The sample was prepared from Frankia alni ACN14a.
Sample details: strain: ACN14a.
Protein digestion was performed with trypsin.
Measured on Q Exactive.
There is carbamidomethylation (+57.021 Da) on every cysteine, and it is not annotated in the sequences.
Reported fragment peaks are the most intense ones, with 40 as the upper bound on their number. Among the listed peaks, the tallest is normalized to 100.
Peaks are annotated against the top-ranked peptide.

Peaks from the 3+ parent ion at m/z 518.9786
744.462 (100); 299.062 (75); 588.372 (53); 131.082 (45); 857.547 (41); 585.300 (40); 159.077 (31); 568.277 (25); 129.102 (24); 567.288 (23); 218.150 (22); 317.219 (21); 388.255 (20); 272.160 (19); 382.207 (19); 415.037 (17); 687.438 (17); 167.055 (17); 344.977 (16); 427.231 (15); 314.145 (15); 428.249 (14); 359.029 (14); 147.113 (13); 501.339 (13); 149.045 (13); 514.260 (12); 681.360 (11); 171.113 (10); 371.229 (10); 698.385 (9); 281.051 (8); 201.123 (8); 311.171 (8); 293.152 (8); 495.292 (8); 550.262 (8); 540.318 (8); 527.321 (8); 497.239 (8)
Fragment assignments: y1 = 147.11, y2 = 218.15, y3 = 317.22, y4 = 388.26, y5 = 501.34, y6 = 588.37, y7 = 687.44, y8 = 744.46, y9 = 857.55, b2 = 159.08, b3 = 272.16, b6 = 514.26, b7 = 585.30, b8 = 698.39, y1-H2O = 129.10, y2-NH3 = 201.12, y4-NH3 = 371.23, b4-H2O = 311.17, b5-H2O = 382.21, b6-NH3 = 497.24, b7-H2O = 567.29, b7-NH3 = 568.28, b8-NH3 = 681.36, a2 = 131.08, LG internal = 171.11, GANA internal = 314.15
Candidate: SALGANALLGVSLAVAK
Confidence: firm, 99%
Mods: none
Theoretical neutral mass: 1553.9141 Da
Mass error: -0.1 ppm
Matched intensity: 73%
Protein's organism: Frankia alni
Order taken from the database: S1-A2, G4-N6